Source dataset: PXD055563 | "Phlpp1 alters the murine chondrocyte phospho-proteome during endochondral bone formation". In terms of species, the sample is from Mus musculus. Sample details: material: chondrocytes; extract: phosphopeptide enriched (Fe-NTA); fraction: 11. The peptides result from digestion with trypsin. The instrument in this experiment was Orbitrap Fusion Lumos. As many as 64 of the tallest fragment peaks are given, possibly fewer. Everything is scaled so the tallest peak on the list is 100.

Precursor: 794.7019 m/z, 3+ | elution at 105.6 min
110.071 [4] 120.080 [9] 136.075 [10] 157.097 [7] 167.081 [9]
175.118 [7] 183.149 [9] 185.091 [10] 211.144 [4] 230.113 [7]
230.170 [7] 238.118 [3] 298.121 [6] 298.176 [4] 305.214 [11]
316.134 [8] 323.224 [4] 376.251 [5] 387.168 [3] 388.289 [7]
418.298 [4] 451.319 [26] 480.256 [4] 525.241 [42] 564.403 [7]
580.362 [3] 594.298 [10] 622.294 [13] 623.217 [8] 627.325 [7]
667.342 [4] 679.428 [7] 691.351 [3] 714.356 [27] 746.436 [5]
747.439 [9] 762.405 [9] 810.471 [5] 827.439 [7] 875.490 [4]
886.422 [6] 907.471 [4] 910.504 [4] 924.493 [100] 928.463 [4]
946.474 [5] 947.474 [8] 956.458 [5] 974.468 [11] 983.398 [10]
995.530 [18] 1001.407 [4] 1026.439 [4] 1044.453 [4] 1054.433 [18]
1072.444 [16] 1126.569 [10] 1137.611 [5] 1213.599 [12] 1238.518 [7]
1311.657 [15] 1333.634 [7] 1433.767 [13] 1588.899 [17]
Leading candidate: [Acetyl]-AGRES[Phospho]PPPSAPSMAPISFGFTR
Conf.: 99%
PTMs: acetylation on the N-terminus and phosphorylation on S5 | Elemental formula: C102H157N28O34PS | Error: -1.5 ppm | Cleavages seen: 12 of 21 | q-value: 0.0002 | From protein: G-patch domain and KOW motifs-containing protein (Gpkow, Q56A08) | Position in protein: 2-23 | Species: Mus musculus | Measured neutral mass: 2381.084 Da
Peak labels: 120.080 immonium F, 157.097 internal-PS-CO, 167.081 internal-PS-H2O, 175.118 y1, 183.149 internal-PI-CO, 185.091 internal-PS, 211.144 internal-PI, 298.121 internal-PSM-H2O, 298.176 internal-PIS, 316.134 internal-PSM, 387.168 internal-APSM, 480.256 y4, 525.241 b5-H3PO4, 622.294 b6-H3PO4, 623.217 b5, 627.325 y5, 691.351 y13++, 714.356 y6, 827.439 y7, 907.471 y8-NH3, 924.493 y8, 974.468 b10-H3PO4, 983.398 b9-H2O, 995.530 y9, 1001.407 b9, 1044.453 a10, 1054.433 b10-H2O, 1072.444 b10, 1126.569 y10, 1213.599 y11, 1238.518 b12-H2O
Probable second peptide in the scan: [TMTpro]-SNQQLENDLNLMDIK[TMTpro], 3+, precursor 795.10. Ions: 451.319 y1, 564.403 y2, 679.428 y3, 762.405 b4, 810.471 y4, 875.490 b5